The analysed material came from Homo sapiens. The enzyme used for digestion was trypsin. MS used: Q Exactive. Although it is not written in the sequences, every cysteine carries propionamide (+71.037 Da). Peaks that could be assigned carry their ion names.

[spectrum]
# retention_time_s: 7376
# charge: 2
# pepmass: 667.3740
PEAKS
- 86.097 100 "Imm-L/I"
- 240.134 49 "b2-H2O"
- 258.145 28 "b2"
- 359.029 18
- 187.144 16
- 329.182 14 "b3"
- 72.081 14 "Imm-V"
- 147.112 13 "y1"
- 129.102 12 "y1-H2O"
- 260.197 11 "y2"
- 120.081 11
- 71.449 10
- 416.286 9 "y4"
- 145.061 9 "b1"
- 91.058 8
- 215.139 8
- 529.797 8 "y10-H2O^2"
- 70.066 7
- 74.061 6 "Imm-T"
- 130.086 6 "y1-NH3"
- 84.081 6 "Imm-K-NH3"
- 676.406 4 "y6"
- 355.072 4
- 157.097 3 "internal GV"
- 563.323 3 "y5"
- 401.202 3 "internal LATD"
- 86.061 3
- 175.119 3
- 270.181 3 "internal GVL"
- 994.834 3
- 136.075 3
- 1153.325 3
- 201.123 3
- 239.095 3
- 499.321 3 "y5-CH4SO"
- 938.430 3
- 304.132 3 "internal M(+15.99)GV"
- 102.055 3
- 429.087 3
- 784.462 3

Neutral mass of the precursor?
1332.733 Da [(m/z − 1.00728) × 2].

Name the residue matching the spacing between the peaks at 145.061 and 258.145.
The step is 113.084; leucine or isoleucine (L/I) has residue mass 113.084 and matches it.

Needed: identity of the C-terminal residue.
K = lysine.

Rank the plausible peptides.
(+43.01)-TLATDILM(+15.99)GVLK
Confidence: probable, 90%

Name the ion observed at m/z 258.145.
That peak, m/z 258.145, is b2: the first 2 residues (TL), charge 1+.

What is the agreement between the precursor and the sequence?
Compared with the calculated m/z (667.3734), the error amounts to +0.9 ppm.

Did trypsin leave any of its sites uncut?
None were missed.